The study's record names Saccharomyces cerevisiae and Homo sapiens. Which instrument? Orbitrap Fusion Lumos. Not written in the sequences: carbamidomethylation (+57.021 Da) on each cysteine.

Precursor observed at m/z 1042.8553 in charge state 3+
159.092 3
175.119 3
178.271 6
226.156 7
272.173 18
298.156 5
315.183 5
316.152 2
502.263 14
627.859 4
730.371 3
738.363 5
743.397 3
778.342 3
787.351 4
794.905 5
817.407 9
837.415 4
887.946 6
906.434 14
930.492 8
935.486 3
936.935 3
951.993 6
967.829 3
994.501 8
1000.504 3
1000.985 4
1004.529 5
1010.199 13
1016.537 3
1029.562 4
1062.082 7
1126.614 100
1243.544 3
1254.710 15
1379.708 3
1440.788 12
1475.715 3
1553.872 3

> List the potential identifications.
KPGPSGPSES[Phospho]PKAASDIWKPVLSIDTEPR (0.95)

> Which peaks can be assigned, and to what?
y1 at 175.119; y2 at 272.173; y4 at 502.263; y6 at 730.371; y7 at 817.407; y8 at 930.492; y9 at 1029.562; y10 at 1126.614; y11 at 1254.710; y11(2+) at 627.859; y12 at 1440.788; y13 at 1553.872; y19(2+) at 1062.082; b2 at 226.156; b9 at 837.415; b16(2+) at 787.351; b18(2+) at 936.935; b19(2+) at 1000.985; b10-98 at 906.434; b16-98 at 1475.715; b16-98(2+) at 738.363; b16-18(2+) at 778.342; b17-98(2+) at 794.905; b18-98(2+) at 887.946; b19-98(2+) at 951.993; prec-98(3+) at 1010.199; internal WK at 315.183; internal SDI at 316.152; immonium W at 159.092

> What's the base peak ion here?
m/z 1126.614 is assigned as y10, that is, the last 10 residues (PVLSIDTEPR), charge 1+.